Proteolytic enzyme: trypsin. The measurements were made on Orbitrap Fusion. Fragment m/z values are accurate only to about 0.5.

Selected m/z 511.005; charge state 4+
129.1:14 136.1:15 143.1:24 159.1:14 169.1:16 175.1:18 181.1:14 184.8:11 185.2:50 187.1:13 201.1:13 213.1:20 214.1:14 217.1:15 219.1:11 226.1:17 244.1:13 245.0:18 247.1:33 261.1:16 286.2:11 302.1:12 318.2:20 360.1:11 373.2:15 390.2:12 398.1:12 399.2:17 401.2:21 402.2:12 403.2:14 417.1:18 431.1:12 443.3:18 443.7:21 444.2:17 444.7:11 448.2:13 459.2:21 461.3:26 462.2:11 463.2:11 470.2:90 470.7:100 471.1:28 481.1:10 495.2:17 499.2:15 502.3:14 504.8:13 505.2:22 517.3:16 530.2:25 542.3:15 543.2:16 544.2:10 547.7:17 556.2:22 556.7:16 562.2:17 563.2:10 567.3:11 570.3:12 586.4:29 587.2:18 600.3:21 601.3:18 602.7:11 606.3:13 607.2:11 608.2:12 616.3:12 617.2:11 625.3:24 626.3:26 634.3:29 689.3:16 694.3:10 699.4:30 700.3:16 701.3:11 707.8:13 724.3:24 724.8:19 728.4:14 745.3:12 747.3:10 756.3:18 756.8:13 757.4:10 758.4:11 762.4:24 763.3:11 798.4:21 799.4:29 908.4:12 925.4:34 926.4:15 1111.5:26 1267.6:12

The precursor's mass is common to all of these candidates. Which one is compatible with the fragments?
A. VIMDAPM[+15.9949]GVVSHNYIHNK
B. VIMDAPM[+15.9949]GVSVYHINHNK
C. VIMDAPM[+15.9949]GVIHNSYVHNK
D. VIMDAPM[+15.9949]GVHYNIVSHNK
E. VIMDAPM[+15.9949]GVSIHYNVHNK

Answer: B

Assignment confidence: probable
Fragment matches: {"261.1": "y2", "398.1": "y3", "625.3": "y5", "762.4": "y6", "925.4": "y7", "1111.5": "y9", "556.2": "y9(2+)", "1267.6": "y11", "634.3": "y11(2+)", "707.8": "y12(2+)", "213.1": "b2", "459.2": "b4", "530.2": "b5", "244.1": "y2-NH3", "495.2": "y4-NH3", "608.2": "y5-NH3", "745.3": "y6-NH3", "908.4": "y7-NH3", "185.2": "a2", "502.3": "a5", "136.1": "imm Y", "763.3": "y6 M+1", "926.4": "y7 M+1"}